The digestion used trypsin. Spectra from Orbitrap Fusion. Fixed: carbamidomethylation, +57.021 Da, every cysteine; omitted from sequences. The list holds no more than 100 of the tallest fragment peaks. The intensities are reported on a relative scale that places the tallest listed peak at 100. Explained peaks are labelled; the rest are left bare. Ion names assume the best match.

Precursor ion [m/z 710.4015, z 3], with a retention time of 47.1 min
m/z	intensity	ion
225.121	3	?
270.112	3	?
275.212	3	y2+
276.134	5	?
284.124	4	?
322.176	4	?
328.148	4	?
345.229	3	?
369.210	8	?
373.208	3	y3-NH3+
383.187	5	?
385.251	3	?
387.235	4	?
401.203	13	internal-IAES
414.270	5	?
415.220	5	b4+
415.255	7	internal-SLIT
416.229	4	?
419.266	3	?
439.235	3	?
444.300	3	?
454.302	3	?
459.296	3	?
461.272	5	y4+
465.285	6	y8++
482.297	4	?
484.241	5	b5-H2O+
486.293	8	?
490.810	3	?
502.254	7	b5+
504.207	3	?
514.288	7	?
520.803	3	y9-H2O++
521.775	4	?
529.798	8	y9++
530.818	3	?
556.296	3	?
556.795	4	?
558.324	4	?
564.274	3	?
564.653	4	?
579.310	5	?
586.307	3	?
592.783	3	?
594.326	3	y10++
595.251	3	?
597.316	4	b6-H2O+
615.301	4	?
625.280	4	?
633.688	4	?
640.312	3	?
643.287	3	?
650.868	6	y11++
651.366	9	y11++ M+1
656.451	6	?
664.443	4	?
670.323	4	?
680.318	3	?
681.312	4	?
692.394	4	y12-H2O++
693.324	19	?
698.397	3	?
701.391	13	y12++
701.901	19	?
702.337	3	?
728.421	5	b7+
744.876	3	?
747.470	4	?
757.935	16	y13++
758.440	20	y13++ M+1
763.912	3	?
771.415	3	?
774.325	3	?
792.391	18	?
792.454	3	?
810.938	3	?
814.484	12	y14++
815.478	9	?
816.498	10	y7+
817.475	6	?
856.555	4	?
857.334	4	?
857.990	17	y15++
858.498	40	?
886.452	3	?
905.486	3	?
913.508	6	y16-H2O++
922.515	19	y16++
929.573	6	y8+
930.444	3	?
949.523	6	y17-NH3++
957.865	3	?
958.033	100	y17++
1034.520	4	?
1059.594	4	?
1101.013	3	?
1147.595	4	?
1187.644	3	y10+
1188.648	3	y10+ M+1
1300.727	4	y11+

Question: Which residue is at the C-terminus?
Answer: Lysine, K.

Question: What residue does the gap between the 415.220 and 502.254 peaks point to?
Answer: The difference is 87.034, which corresponds to serine (S), residue mass 87.032.

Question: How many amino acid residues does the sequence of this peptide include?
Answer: 19 residues.

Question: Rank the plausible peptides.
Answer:
* TIAESLITLEEILEIADKK: confident, 99%

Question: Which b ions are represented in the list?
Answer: b4, b5 and b7.